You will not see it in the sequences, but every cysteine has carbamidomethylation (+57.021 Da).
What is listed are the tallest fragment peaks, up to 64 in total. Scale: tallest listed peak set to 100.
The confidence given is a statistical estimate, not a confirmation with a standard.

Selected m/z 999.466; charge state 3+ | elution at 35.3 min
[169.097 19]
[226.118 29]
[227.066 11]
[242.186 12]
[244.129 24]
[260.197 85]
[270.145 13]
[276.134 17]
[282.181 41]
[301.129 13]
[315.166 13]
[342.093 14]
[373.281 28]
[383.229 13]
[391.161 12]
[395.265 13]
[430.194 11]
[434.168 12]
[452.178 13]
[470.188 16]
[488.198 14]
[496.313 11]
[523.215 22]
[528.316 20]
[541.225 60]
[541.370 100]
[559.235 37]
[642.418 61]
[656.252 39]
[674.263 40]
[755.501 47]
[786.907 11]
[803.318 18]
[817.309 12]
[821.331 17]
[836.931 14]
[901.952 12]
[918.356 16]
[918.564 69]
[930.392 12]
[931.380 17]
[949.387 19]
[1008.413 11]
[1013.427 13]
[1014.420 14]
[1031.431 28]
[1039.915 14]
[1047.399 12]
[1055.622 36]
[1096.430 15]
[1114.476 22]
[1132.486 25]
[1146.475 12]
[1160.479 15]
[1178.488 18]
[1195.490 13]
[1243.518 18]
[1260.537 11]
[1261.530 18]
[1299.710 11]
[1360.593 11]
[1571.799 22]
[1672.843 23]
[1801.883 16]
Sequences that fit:
1. EDDKADFQM[Oxidation]VETGTDNEHYITPALLK - confident, 99%
Modified residues: oxidation on M9 | Chemical formula: C129H198N32O48S | Monoisotopic mass: 2995.3757 Da | Matched intensity: 75% | Bond coverage: 16 of 25 | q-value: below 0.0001 | From protein: Putative tail fiber protein gp53-like C-terminal domain-containing protein (Fjoh_2057, A5FI81) | Protein positions: 34-59 | Organism: Flavobacterium johnsoniae | Measured neutral mass: 2995.376 Da | Order taken from the database: E1-K4, G13-E17, P22-A23, L25-K26
Marked peaks: {"169.097": "internal-PA", "227.066": "b2-H2O", "242.186": "y2-H2O", "244.129": "internal-DK", "260.197": "y2", "270.145": "internal-TPA", "276.134": "internal-FQ", "282.181": "internal-PAL", "301.129": "internal-HY", "315.166": "internal-DKA", "342.093": "b3-H2O", "373.281": "y3", "383.229": "internal-ITPA", "391.161": "internal-DFQ", "395.265": "internal-PALL", "430.194": "internal-DDKA", "470.188": "b4-H2O", "488.198": "b4", "528.316": "y9^2", "541.225": "b5-H2O", "541.370": "y5", "559.235": "b5", "642.418": "y6", "656.252": "b6-H2O", "674.263": "b6", "755.501": "y7", "803.318": "b7-H2O", "821.331": "b7", "836.931": "y15^2", "918.564": "y8", "931.380": "b8-H2O", "949.387": "b8", "1039.915": "b18^2", "1055.622": "y9", "1096.430": "b9", "1195.490": "b10", "1260.537": "b11-CH4SO", "1360.593": "b24-NH3^2", "1571.799": "y14", "1672.843": "y15", "1801.883": "y16"}

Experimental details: The sample derives from Flavobacterium johnsoniae UW101. Recorded for this sample: strain: UW101; extract: SDS-PAGE gel bands, trypsin digest. Digestion of the proteins employed trypsin. Source instrument: Orbitrap Fusion Lumos.